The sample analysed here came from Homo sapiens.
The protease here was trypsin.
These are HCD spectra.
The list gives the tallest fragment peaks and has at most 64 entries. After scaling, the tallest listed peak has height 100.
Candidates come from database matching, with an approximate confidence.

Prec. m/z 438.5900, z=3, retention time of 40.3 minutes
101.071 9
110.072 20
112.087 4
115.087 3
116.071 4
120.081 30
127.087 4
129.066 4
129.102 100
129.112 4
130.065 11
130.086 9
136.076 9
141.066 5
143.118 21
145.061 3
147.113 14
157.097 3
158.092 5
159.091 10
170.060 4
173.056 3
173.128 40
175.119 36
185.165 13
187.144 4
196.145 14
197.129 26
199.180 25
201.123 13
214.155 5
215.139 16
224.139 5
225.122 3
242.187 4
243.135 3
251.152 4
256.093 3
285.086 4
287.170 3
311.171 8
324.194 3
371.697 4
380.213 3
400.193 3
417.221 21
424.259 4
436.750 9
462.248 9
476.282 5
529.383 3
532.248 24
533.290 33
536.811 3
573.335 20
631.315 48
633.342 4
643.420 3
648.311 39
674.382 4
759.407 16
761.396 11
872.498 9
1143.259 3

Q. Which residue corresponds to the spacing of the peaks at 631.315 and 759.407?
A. A residue mass of 128.095, that of lysine (K), matches the observed gap of 128.092.

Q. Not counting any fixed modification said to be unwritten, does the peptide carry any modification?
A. No, nothing to report.

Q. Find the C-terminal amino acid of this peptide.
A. Residue: arginine (R).

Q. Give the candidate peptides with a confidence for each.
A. QLSILKVDQNR [99%]

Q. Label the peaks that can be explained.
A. 631.315 -> y5, 175.119 -> y1, 532.248 -> y4, 417.221 -> y3, 759.407 -> y6, 436.750 -> y7^2+, 101.071 -> a1, 872.498 -> y7, 311.171 -> b3-18, 214.155 -> a2, 158.092 -> y1-17, 224.139 -> b2-18, 424.259 -> b4-18, 112.087 -> imm R-17, 129.112 -> imm R, 371.697 -> y6-17^2+, 380.213 -> y6^2+, 225.122 -> b2-17, 536.811 -> y9^2+, 400.193 -> y3-17